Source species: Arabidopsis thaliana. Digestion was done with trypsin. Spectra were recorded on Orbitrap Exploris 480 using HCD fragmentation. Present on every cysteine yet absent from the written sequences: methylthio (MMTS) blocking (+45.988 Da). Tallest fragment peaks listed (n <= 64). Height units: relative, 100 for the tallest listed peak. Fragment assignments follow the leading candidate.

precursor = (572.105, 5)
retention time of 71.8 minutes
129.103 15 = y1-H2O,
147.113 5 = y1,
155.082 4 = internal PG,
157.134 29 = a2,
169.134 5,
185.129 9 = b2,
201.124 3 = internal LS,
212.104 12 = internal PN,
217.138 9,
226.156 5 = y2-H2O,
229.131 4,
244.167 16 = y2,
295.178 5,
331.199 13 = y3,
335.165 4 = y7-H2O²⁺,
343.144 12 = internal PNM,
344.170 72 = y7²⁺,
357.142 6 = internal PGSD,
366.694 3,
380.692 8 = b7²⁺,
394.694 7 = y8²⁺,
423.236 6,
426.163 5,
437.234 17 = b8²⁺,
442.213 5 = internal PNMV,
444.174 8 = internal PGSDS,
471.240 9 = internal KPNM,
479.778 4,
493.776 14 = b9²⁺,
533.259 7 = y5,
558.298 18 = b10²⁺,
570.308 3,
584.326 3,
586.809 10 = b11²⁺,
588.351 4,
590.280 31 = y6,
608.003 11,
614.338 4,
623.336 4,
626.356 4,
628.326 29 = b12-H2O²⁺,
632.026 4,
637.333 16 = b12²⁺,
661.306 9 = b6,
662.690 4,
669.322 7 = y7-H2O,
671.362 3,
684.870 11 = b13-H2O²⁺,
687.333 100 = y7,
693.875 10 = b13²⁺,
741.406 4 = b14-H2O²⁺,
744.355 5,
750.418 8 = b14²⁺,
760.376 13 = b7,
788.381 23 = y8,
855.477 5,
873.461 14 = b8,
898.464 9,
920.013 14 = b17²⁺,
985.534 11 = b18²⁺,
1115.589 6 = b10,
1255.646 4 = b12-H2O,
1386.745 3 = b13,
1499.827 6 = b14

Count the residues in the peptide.
The peptide is 27 residues long.

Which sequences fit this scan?
  ALSDHHVLLEGTLLKPNMVTPGSDSPK | 99%

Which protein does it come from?
Fructose-bisphosphate aldolase 8, cytosolic (FBA8, Q9LF98), residues 211 to 237; number of other genes with the same peptide: 2.